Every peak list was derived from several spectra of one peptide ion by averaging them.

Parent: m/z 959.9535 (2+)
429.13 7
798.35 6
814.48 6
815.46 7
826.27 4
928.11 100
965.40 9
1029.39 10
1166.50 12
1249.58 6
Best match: IIDSLM[Oxidation]HQSM[Oxidation]GEGALER
Posterior probability: 60%
Could also be: anything else - 40%
Annotation:
b4 429.13
a7 798.35
b7 826.27
y9 965.40

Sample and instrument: organism=Zea mays. Acquired with HCD fragmentation. MS2 resolution: low (0.5 m/z tolerance).